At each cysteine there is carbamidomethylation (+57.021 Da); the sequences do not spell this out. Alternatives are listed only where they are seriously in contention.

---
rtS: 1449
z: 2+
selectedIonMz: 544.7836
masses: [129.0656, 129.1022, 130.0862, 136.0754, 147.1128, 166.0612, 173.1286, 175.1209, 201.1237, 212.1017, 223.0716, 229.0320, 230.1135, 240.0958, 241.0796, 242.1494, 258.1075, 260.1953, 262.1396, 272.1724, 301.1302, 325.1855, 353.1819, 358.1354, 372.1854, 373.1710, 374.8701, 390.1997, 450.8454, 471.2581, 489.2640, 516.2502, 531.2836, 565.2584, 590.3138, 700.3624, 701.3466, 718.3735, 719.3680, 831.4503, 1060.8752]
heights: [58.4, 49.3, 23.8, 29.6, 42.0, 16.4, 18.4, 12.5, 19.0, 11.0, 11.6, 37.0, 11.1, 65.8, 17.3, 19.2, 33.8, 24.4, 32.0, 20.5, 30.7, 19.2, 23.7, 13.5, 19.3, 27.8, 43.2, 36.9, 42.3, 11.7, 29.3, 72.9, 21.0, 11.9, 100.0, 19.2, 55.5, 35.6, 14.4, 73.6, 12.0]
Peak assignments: y1 (147.1128), y2 (262.1396), y3 (390.1997), y4 (489.2640), y5 (590.3138), y6 (718.3735), y7 (831.4503), b2 (258.1075), y1-H2O (129.1022), y1-NH3 (130.0862), y3-H2O (372.1854), y3-NH3 (373.1710), y4-H2O (471.2581), y6-H2O (700.3624), y6-NH3 (701.3466), b2-H2O (240.0958), b2-NH3 (241.0796), b3-H2O (353.1819), a2 (230.1135), TV-CO internal (173.1286), TV internal (201.1237), QL internal (242.1494)
Best match: EQLQTVQDK - firm
Elemental formula: C45H77N13O18
Calculated monoisotopic mass: 1087.5510 Da
Error: +1.6 ppm
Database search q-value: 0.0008
Measured neutral mass: 1087.553 Da
Order taken from the database: E1-Q2

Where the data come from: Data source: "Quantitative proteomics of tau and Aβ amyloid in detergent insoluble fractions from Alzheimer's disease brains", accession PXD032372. The sample analysed here came from Homo sapiens. Conditions of this sample: material: frontal cortex; clinical group: Alzheimer's disease. Enzymatic digestion was performed using trypsin. Measured on Orbitrap Eclipse (HCD).